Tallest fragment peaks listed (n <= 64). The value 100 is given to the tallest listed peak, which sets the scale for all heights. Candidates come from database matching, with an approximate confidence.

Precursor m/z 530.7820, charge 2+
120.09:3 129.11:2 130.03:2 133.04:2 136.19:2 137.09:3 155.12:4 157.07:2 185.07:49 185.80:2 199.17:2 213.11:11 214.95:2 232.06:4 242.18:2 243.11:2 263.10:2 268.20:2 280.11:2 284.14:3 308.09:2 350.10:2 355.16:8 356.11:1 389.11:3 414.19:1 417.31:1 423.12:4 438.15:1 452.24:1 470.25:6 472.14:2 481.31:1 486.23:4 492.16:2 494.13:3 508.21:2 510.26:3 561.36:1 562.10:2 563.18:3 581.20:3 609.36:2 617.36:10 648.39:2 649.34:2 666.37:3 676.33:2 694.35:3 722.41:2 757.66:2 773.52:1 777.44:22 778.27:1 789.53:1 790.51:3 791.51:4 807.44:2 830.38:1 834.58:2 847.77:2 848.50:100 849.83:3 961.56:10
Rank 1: VIAC(cam)FDSLK(+8)
Conf.: very strong
PTMs: carbamidomethylation on C4 and a heavy SILAC label on K9
Matched intensity: 69%
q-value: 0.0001
Measured neutral mass: 1059.549 Da
Order taken from the database: S7-L8
Assignments: 120.09: immonium F; 137.09: y1-H2O; 155.12: y1; 185.07: a2; 213.11: b2; 284.14: b3; 355.16: y3; 356.11: y3 iso1; 389.11: y6++; 470.25: y4; 617.36: y5; 777.44: y6; 778.27: y6 iso1; 848.50: y7; 961.56: y8

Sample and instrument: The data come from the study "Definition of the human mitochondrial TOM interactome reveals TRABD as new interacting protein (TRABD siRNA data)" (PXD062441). The sample was sourced from Homo sapiens. Conditions of this sample: strain: HEK293 Flp-In T-REx; material: whole cell lysate; medium: SILAC DMEM high glucose with 10% dialyzed FBS; time: 72 h after siRNA transfection; silac mix: TRABD siRNA versus non-targeting siRNA. Proteolysis was carried out with trypsin. The peptide ions were fragmented by HCD; the mass spectrometer was Orbitrap Ascend. MS2 resolution: low (0.5 m/z tolerance).